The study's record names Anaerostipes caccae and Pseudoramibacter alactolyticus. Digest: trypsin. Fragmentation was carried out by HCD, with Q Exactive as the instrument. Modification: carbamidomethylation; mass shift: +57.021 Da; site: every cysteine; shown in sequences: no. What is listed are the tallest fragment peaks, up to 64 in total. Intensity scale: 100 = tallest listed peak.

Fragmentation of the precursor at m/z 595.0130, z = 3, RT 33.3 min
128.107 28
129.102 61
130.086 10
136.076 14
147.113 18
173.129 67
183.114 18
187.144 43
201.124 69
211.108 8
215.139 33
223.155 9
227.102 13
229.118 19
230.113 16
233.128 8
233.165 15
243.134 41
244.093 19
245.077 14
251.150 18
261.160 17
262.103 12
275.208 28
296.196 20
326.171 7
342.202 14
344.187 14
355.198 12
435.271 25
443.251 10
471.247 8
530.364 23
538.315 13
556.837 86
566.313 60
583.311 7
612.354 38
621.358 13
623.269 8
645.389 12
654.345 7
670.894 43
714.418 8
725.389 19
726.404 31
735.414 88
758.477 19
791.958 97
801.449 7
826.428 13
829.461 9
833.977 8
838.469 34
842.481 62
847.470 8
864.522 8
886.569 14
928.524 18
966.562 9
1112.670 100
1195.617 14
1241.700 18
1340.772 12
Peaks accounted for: 147.11 y(1) +K; 275.21 y(2) +K; 530.36 y(5) +AAI; 645.39 y(6) +D; 758.48 y(7) +L; 886.57 y(8) +K; 1112.67 y(10) +PE; 556.84 y(10)++; 1241.70 y(11) +E; 621.36 y(11)++; 1340.77 y(12) +V; 670.89 y(12)++; 735.41 y(13)++ +E; 791.96 y(14)++ +I; 842.48 y(15)++ +T; 201.12 b(2) +VT; 443.25 b(4) +IE; 129.10 y(1)-H2O; 130.09 y(1)-NH3; 435.27 y(8)-NH3++; 612.35 y(11)-H2O++; 726.40 y(13)-H2O++; 833.98 y(15)-NH3++; 183.11 b(2)-H2O; 296.20 b(3)-H2O; 654.35 b(12)-NH3++; 173.13 a(2); 187.14 TI-CO internal; 211.11 EV-H2O internal; 215.14 TI internal; 227.10 EP internal; 229.12 EV internal; 243.13 IE internal; 326.17 VEP internal; 342.20 IEV internal; 355.20 PEK internal; 471.25 IEVE internal; 583.31 PEKLD internal
Putative peptide: VTIEVEPEKLDAAIKK (confident)
Mods: none | Calculated monoisotopic mass: 1782.0139 Da | Precursor error: +1.9 ppm | Share of listed intensity explained: 75% | Source protein: Trigger factor (tig, B0MBM3) | Protein positions: 15-30